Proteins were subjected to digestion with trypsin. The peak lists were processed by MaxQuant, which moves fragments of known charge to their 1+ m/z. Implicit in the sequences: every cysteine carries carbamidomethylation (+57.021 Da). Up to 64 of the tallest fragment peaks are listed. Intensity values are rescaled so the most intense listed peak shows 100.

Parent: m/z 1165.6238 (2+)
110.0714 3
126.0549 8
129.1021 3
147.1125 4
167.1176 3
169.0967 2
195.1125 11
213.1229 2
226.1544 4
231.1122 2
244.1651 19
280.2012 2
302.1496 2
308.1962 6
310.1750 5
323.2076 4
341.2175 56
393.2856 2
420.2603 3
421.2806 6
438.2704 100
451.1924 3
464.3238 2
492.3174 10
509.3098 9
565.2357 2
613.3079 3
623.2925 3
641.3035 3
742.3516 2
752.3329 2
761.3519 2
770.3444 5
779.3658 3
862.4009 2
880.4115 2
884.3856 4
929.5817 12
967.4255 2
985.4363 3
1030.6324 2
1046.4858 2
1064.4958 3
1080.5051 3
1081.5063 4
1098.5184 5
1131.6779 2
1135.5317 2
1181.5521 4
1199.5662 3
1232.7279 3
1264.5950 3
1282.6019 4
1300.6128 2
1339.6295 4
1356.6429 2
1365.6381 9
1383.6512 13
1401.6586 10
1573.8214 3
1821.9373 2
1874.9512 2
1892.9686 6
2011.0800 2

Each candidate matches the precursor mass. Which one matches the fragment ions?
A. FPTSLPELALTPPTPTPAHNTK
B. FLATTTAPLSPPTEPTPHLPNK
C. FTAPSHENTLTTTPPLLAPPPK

C
b and y ions matched in the spectrum: 1 for A, 1 for B and 20 for C.

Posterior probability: 99%
Ions assigned: imm H 110.0714, y1-H2O 129.1021, y1 147.1125, internal PP-CO 167.1176, internal AP 169.0967, internal PP 195.1125, y2-H2O 226.1544, b2-H2O 231.1122, y2 244.1651, b3-H2O 302.1496, internal PPL 308.1962, y3-H2O 323.2076, y3 341.2175, y4-H2O 420.2603, internal PPLL 421.2806, y4 438.2704, internal PSHE 451.1924, internal PPLLA 492.3174, y5 509.3098, internal PSHEN 565.2357, a6 613.3079, b6-H2O 623.2925, b6 641.3035, a7 742.3516, b7-H2O 752.3329, b7 770.3444, b8 884.3856, y9 929.5817, b9-H2O 967.4255, b9 985.4363, y10 1030.6324, b10-H2O 1080.5051, b10 1098.5184, y11 1131.6779, b11-H2O 1181.5521, b11 1199.5662, y12 1232.7279, b12-H2O 1282.6019, b12 1300.6128, b13-H2O 1383.6512, b13 1401.6586, b17 1821.9373, b18-H2O 1874.9512, b18 1892.9686, y19 2011.0800